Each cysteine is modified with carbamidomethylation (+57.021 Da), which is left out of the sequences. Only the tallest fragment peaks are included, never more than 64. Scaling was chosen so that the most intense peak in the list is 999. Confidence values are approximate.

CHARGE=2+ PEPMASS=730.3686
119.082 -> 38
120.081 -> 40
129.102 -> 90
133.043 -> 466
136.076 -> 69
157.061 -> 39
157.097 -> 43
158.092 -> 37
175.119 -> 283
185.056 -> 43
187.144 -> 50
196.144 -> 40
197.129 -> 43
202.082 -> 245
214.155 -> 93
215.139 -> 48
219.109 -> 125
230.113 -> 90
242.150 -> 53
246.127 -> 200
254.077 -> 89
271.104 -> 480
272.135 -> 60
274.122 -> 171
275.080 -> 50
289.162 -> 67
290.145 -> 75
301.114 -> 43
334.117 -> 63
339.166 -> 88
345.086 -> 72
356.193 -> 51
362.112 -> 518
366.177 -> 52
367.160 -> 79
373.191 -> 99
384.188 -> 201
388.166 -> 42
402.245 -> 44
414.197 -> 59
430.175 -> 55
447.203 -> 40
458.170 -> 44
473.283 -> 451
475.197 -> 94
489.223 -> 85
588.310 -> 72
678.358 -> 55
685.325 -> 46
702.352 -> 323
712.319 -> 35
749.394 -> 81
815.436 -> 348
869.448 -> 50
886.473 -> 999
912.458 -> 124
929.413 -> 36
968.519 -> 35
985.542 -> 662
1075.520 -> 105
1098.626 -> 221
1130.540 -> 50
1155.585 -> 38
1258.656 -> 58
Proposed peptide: SNCLVAINDALNR
Assignment confidence: 99%
Modified residues: only the fixed ones
Chemical formula: C59H102N20O21S
Bonds covered: 11 of 12
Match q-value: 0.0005
Neutral mass: 1458.723 Da
Order not fixed by the main ion series: S1-N2
Peak labels:
886.473 y8
985.542 y9
362.112 b3
133.043 imm. C(cam)
473.283 y4
815.436 y7
702.352 y6
175.119 y1
202.082 b2
1098.626 y10
246.127 internal CL-CO
274.122 internal CL
373.191 internal CLV
475.197 b4
345.086 b3-NH3
588.310 y5
289.162 y2
334.117 a3
272.135 y2-NH3
414.197 internal AIND
1258.656 y11
275.080 internal NC
869.448 y8-NH3
685.325 y6-NH3
458.170 b4-NH3
402.245 y3
185.056 b2-NH3
301.114 internal NDA
388.166 internal NCL
447.203 a4
158.092 y1-NH3
968.519 y9-NH3

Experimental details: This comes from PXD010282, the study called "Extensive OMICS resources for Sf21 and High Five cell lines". Species listed for the study: Spodoptera frugiperda and Trichoplusia ni. Recorded for this sample: strain: Sf21; material: cells; extract: tryptic peptides, high pH reversed-phase prefractionated; method: MaxQuant Andromeda peak list, HCD FTMS. Enzyme used for proteolysis: trypsin. Note that fragments of known charge are reported as if singly charged.